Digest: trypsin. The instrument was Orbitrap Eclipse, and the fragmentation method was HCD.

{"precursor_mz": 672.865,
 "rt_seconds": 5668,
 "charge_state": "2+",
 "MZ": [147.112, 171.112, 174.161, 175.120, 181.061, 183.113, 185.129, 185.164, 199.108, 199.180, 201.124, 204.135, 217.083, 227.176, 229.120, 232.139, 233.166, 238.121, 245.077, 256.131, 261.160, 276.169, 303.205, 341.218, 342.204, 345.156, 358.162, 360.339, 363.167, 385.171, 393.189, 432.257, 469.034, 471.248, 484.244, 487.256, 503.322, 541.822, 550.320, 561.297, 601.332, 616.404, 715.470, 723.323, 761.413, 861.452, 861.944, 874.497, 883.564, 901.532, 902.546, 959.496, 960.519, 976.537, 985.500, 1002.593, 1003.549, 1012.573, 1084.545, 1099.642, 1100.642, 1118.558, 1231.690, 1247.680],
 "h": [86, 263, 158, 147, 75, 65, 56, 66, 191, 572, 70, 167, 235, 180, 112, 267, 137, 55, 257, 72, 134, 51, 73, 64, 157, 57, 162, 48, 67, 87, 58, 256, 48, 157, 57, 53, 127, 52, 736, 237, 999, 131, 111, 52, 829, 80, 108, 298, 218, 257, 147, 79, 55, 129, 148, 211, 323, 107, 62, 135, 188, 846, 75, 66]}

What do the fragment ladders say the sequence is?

Neutral precursor mass: 1343.715 Da, from m/z 672.865 at charge 2+.

y series (read from the C-terminus; start 19.018, water plus a proton):
y1 175.120: +156.102 = R
y2 276.169: +101.049 = T
y 432.257: +156.088 = perhaps R, or G + V (order unknown)
y 561.297: +129.040 = E
y 761.413: +200.116 = perhaps L/I + S, or T + V (order unknown)
y 874.497: +113.084 = L/I
y 1003.549: +129.052 = E
y 1118.558: +115.009 = D
Taking the last y ion from MH+ leaves 226.16 = a gap consistent with L/I + L/I

b ladder, starting at 1.007 for a proton, read from the N-terminus:
b2 227.176: +226.169 = a gap consistent with L/I + L/I
b3 342.204: +115.028 = D
b4 471.248: +129.044 = E

Result: [226.169 Da]DEL[200.116 Da]E[156.088 Da]TR, incomplete where a mass is shown. L stands for leucine or isoleucine, which have the same mass.

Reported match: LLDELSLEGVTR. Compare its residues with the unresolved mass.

226.169 = LL (calculated 226.168)
200.116 = SL (calculated 200.116)
156.088 = GV (calculated 156.090)
The peptide's calculated mass is 1343.730 Da.

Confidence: 0.90
Peaks accounted for: 175.12 y1, 276.17 y2, 432.26 y4, 561.30 y5, 761.41 y7, 874.50 y8, 1003.55 y9, 1118.56 y10, 227.18 b2, 342.20 b3, 471.25 b4, 199.18 a2, 358.16 internal LDE